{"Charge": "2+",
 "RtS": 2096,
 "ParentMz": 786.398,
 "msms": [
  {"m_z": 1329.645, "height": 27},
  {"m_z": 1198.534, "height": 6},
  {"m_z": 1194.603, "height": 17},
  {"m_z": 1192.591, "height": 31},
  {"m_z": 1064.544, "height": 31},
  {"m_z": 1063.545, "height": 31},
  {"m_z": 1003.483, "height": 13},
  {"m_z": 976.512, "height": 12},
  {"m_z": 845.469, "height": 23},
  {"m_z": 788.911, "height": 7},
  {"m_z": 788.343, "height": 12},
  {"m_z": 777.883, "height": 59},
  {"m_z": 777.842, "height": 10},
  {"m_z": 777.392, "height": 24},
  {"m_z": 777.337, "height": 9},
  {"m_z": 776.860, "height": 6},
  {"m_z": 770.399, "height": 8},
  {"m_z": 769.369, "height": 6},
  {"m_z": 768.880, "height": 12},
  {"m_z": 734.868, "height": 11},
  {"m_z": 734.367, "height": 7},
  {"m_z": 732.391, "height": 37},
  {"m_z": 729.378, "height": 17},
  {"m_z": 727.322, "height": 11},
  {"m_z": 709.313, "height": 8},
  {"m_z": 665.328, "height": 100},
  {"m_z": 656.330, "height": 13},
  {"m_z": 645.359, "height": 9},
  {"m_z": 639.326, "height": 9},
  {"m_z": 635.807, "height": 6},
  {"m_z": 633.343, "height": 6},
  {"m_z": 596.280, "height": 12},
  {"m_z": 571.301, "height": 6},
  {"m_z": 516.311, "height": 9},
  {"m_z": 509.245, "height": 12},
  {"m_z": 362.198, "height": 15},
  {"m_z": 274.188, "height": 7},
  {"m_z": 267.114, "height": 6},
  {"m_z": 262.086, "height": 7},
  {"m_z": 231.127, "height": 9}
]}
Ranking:
- NKHESMISELEVR (secure, 99%)
Mods: none
Intensity explained: 74%
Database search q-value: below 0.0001
Protein match: Myosin-11 (MYH11, P35749)
Location: 1030-1042
Neutral mass: 1570.781 Da
What each peak is: y2 at 274.188, b3-H2O at 362.198, b4 at 509.245, y4 at 516.311, b5 at 596.280, y5 at 645.359, y11-H2O++ at 656.330, y11++ at 665.328, b6-H2O at 709.313, b6 at 727.322, y12++ at 729.378, y6 at 732.391, parent-H2O++ at 777.392, parent-NH3++ at 777.883, y7 at 845.469, y8 at 976.512, y9 at 1063.545, y9 isotope at 1064.544, y10 at 1192.591, y11 at 1329.645

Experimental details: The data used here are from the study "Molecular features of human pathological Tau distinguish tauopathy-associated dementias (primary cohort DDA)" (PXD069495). The biological source of the sample is Homo sapiens. The sample: material: cerebral cortex; clinical group: chronic traumatic encephalopathy; extract: sarkosyl-insoluble fraction. Digestion: trypsin. The instrument was timsTOF Pro.